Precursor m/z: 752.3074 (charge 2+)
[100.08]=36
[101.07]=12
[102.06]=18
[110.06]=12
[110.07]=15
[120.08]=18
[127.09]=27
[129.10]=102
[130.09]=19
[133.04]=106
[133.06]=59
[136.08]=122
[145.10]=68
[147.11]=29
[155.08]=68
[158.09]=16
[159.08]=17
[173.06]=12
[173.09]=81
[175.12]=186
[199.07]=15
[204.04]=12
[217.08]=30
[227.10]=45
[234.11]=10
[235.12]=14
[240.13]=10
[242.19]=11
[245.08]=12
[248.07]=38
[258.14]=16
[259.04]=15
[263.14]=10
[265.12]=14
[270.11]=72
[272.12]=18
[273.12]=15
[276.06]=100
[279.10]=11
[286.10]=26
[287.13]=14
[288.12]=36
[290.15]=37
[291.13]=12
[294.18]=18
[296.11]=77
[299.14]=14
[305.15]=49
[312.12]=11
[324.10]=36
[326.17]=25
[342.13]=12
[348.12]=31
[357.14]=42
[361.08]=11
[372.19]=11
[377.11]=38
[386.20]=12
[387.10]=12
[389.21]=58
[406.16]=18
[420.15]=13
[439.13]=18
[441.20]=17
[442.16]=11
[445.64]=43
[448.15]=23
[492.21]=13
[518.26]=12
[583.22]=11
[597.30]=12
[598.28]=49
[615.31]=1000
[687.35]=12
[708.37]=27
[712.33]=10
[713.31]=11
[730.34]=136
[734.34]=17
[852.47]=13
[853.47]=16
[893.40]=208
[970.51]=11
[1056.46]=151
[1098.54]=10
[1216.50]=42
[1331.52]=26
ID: ATDC(+57.02)YYDPEVDR
Probability: 99%
Theoretical neutral mass: 1502.5984 Da; Error: +1.2 ppm; Bonds covered: 10 of 11; From protein: Laminin subunit alpha-5 (LAMA5, O15230); Location: 365-376; Order taken from the database: A1-T2
Peak labels: y1 175.12, y2 290.15, y3 389.21, y4 518.26, y5 615.31, y6 730.34, y7 893.40, y8 1056.46, y9 1216.50, y10 1331.52, b2 173.09, b3 288.12, b4 448.15, y1-NH3 158.09, y2-NH3 273.12, y3-NH3 372.19, y5-H2O 597.30, y5-NH3 598.28, y6-H2O 712.33, y6-NH3 713.31, b2-H2O 155.08, b3-H2O 270.11, a2 145.10, a4 420.15, int TD-H2O 199.07, int TD 217.08, int PE 227.10, int DC(+57.02)-CO 248.07, int DC(+57.02) 276.06, int YD 279.10, int C(+57.02)Y-CO 296.11, int C(+57.02)Y 324.10, int PEV 326.17, int DPE 342.13, int TDC(+57.02) 377.11, int DC(+57.02)Y 439.13, int DPEV 441.20, int YYD 442.16, Imm-E 102.06, Imm-C(cam) 133.04, Imm-Y 136.08

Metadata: The sample analysed here came from Homo sapiens. Sample details: clinical group: histologically normal; time: adult; material: adrenal gland; extract: basic reversed-phase peptide fractionation; method: basic reversed-phase fractionation, LTQ Orbitrap Velos; fraction: 27. Fragmented using HCD.